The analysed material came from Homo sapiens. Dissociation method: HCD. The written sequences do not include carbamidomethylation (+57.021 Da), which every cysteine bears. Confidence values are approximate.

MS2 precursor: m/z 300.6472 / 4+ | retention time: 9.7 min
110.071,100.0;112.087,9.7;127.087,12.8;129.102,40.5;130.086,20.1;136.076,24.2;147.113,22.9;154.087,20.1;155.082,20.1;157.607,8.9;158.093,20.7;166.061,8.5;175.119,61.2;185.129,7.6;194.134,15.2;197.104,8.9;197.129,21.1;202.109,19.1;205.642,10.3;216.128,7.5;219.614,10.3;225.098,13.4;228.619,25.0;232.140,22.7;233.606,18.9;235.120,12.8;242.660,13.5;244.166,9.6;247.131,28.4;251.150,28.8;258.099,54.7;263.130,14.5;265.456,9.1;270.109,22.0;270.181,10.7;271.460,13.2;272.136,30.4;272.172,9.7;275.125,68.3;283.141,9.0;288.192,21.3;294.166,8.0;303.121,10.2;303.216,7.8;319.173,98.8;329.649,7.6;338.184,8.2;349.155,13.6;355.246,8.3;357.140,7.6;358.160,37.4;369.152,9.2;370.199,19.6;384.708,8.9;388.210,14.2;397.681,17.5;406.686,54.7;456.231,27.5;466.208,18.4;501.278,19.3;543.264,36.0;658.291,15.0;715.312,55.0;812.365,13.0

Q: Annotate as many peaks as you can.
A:
immonium H: 110.071
immonium R-NH3: 112.087
internal PG-CO: 127.087
internal PG: 155.082
y1-NH3: 158.093
y1: 175.119
internal SH-CO: 197.104
y4-H2O^2: 219.614
internal SH: 225.098
y4^2: 228.619
y2: 232.140
internal HP: 235.120
internal HH-CO: 247.131
b2: 251.150
y5-H2O^2: 263.130
internal PGD: 270.109
y8^3: 271.460
y5^2: 272.136
internal HH: 275.125
y3: 319.173
y6^2: 329.649
y7-H2O^2: 349.155
internal PGDS: 357.140
y7^2: 358.160
internal SHSG: 369.152
b3-H2O: 370.199
b3: 388.210
y8-H2O^2: 397.681
y8^2: 406.686
y4: 456.231
y9-H2O^2: 466.208
y5: 543.264
y6: 658.291
y7: 715.312
y8: 812.365

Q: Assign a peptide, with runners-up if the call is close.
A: LHHPGDSHSGR, near certain